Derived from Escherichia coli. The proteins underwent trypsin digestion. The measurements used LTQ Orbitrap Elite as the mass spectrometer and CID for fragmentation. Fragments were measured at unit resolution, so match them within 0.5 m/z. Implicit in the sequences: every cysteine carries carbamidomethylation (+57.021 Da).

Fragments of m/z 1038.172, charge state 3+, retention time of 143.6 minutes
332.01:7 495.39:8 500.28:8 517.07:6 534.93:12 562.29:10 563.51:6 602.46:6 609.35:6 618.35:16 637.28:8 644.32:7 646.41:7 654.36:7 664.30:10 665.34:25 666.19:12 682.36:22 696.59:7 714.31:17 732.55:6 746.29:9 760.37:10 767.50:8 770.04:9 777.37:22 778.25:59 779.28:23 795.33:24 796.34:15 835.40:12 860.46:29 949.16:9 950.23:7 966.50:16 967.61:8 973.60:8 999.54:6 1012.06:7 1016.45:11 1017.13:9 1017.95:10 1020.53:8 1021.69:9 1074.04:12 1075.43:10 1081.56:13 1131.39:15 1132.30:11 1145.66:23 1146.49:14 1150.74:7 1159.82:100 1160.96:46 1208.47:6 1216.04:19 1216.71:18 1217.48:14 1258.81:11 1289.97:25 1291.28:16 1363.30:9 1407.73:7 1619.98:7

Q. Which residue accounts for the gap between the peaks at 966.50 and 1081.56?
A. Spacing 115.06 -> aspartate (D), residue mass 115.03.

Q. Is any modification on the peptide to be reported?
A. Yes, it bears oxidation on M5.

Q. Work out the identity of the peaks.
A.
332.01  y3
517.07  b5-H2O
562.29  y5
654.36  a6
664.30  b6-H2O
665.34  b6-NH3
666.19  b6-NH3 isotope
682.36  b6
746.29  y7 or y14++
777.37  b7-H2O
778.25  b7-NH3
779.28  b7-NH3 isotope
795.33  b7
796.34  b7 isotope
835.40  b8-NH3
860.46  y8
966.50  b9
967.61  b9 isotope
973.60  y9
1016.45  y19++
1074.04  y20++
1081.56  b10
1131.39  y21++
1145.66  y11
1146.49  y11 isotope
1150.74  y22-H2O++
1159.82  y22++
1216.04  y23++
1258.81  y12
1289.97  y24++
1363.30  y25++
1619.98  y15

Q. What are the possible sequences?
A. ADNSM(ox)FIGNDPVTDETMITALNALTEGKK - high, 99%

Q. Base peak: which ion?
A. The ion y22++ gives the peak at m/z 1159.82; it corresponds to the last 22 residues (GNDPVTDETMITALNALTEGKK), charge 2+.

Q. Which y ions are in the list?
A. y3, y5, y8, y9, y11, y12, y15, y19, y20, y21, y22, y23, y24 and y25.